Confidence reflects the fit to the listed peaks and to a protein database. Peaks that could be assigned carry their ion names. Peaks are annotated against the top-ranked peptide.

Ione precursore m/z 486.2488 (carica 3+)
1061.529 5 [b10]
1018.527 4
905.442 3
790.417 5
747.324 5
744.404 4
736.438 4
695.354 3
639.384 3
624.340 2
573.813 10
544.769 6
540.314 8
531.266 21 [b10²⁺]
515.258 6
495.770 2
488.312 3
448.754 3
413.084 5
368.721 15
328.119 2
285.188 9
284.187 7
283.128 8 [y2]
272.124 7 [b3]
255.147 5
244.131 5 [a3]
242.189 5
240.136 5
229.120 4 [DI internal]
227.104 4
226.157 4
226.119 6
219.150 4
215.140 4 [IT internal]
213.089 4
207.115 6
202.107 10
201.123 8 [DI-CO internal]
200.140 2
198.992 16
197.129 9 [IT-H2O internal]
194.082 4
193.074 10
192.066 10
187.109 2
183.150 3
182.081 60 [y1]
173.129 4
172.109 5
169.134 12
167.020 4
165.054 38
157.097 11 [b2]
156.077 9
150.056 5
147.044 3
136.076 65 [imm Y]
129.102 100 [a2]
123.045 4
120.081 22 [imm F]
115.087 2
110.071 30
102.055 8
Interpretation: GVDKDKFVGDITY (prob. 99%)
Elemental formula: C66H101N15O22; Theoretical neutral mass: 1455.7246 Da; Precursor error: +0.0 ppm; Intensity explained: 50%; Backbone bonds with an ion: 5 of 12; From protein: Lysosomal aspartic protease-like (LOC103508123, A0A3Q0IQP8); Organism: Diaphorina citri

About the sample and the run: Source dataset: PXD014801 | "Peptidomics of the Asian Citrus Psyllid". Organism: Diaphorina citri. These are peptides measured without any protease digest. Instrument: Orbitrap Fusion Lumos.